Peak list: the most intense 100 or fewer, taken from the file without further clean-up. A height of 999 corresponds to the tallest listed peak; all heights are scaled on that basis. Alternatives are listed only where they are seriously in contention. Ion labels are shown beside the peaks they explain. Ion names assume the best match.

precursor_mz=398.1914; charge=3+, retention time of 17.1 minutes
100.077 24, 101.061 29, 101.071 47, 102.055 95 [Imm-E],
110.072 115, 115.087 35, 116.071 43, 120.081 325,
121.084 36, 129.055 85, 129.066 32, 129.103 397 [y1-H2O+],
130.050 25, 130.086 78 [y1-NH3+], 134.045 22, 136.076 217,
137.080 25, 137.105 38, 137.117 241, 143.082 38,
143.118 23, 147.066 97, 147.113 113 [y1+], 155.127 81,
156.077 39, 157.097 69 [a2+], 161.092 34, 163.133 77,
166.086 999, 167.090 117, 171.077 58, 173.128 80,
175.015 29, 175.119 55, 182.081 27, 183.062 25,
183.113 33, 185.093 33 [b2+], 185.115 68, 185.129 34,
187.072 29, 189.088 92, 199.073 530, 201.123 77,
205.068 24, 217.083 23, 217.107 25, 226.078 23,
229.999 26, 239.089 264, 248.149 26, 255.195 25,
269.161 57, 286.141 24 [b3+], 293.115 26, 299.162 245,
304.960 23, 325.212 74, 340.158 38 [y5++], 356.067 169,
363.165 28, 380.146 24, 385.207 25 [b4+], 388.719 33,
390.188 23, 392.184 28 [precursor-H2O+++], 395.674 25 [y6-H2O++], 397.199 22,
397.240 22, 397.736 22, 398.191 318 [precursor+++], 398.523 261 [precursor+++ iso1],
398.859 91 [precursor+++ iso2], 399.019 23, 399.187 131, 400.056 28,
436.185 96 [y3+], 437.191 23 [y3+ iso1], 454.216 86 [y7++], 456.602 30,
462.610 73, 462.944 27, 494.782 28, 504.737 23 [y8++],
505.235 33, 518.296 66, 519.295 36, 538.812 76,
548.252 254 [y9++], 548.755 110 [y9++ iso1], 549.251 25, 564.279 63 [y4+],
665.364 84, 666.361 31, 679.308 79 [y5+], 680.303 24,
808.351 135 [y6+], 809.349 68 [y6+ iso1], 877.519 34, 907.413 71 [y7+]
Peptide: PSTVEDKC(cam)EK
Confidence: 99%
PTMs: carbamidomethylation on C8 | Molecular formula: C48H81N13O20S | Theoretical neutral mass: 1191.5442 Da | Precursor error: +6.9 ppm | Share of listed intensity explained: 30% | Backbone bonds with an ion: 8 of 9 | Species: Homo sapiens | Residues whose order the peaks leave open: C8-E9

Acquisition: The sample was taken from Homo sapiens. The sample: material: prostate tissue, FFPE radical prostatectomy; extract: whole cell protein extract, FASP digest; method: super-SILAC spike-in, SAX fractionation, Q Exactive. How were the ions fragmented? By HCD.